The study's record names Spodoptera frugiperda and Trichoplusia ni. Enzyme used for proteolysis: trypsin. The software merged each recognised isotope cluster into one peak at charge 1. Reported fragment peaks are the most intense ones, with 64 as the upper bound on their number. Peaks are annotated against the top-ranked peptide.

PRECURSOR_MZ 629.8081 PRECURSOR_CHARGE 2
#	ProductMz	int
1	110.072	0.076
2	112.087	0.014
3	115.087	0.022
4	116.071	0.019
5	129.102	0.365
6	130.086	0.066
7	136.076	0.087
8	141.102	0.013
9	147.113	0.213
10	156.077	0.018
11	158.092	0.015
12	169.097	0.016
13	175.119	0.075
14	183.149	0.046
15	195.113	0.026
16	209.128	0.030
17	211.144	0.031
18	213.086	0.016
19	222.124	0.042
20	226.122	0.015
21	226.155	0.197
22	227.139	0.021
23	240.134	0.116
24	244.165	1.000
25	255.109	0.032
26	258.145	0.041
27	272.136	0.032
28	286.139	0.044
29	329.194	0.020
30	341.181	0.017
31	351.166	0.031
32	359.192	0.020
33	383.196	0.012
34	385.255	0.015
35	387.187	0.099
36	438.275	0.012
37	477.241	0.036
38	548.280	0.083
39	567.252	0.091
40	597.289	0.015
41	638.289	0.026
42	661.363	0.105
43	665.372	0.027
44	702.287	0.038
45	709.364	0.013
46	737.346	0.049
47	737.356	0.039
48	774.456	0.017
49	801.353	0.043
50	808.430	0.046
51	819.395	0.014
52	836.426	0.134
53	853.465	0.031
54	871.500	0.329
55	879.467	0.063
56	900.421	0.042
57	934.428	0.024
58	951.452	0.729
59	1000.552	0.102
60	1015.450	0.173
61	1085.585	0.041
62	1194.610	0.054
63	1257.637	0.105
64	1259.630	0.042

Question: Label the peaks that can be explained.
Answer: 244.165 -> y2+ | 951.452 -> b9-CH4SO+ | 129.102 -> y1-H2O+ | 147.113 -> y1+ | 226.155 -> y2-H2O+ | 1015.450 -> b9+ | 836.426 -> b8-CH4SO+ | 567.252 -> b5-CH4SO+ | 130.086 -> y1-NH3+ | 286.139 -> internal DAV | 801.353 -> b7+ | 900.421 -> b8+ | 737.356 -> b7-CH4SO+ | 702.287 -> b6+ | 255.109 -> b2-NH3+ | 272.136 -> b2+ | 638.289 -> b6-CH4SO+ | 227.139 -> y2-NH3+ | 359.192 -> y3+ | 341.181 -> y3-H2O+ | 597.289 -> internal PDAVVD | 112.087 -> immonium R-NH3 | 383.196 -> internal PDAV

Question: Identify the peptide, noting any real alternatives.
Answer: DRM[Oxidation]PDAVVDPK [99%]

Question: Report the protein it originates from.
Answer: SFRICE_003270 (SFRICE_003270, A0A2H1VJU1, Spodoptera frugiperda), residues 1138 to 1148 (other genes whose proteins hold it: 1).

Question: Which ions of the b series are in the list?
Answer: b2, b6, b7, b8 and b9.

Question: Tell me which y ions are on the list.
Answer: y1, y2 and y3.